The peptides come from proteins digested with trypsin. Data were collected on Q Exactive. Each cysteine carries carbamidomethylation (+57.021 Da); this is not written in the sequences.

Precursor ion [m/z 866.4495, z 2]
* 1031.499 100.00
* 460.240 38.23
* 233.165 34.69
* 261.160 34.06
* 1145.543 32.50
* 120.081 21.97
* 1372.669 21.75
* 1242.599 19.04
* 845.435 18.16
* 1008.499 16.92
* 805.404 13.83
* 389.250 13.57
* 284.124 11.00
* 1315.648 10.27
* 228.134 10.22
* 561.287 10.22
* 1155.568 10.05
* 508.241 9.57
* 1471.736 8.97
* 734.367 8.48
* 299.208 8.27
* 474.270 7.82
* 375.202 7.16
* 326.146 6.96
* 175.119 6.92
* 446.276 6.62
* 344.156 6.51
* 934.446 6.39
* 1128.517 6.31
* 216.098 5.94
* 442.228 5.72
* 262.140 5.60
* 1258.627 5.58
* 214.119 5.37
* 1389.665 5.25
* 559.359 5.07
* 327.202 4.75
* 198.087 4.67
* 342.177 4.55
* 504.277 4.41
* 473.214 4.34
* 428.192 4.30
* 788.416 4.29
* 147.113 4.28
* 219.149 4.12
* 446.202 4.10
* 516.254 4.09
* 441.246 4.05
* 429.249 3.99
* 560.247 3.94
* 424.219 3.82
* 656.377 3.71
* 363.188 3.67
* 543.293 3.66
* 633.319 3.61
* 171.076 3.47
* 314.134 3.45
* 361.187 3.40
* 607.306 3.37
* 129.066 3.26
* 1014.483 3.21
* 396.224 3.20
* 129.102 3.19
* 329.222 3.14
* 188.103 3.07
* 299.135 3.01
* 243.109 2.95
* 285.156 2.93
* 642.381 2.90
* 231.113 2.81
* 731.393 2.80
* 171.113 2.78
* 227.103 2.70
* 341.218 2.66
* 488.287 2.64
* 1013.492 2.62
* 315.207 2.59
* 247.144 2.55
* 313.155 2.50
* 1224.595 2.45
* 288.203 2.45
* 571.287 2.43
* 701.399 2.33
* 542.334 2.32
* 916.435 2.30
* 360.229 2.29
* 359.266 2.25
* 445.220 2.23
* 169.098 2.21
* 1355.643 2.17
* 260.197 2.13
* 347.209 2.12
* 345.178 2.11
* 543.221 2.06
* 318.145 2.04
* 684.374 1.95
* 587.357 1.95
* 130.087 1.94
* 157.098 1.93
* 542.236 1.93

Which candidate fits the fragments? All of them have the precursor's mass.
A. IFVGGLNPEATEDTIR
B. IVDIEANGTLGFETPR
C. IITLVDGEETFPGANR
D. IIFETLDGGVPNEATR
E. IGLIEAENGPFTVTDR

Answer: A, IFVGGLNPEATEDTIR.

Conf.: confident, 99%
Assignments:
175.119	y1
288.203	y2
389.250	y3
504.277	y4
633.319	y5
734.367	y6
805.404	y7
934.446	y8
1031.499	y9
516.254	y9^2+
1145.543	y10
1258.627	y11
1315.648	y12
1372.669	y13
1471.736	y14
261.160	b2
360.229	b3
474.270	b5
587.357	b6
701.399	b7
916.435	y8-18
1013.492	y9-18
1128.517	y10-17
1355.643	y13-17
684.374	b7-17
233.165	a2
446.276	a5
559.359	a6
129.102	int VG-28
157.098	int VG
171.113	int GL
214.119	int VGG
219.149	int FV-28
227.103	int PE
228.134	int LN
247.144	int FV
285.156	int GLN
327.202	int VGGL
342.177	int GGLN
361.187	int FVGG
120.081	immonium F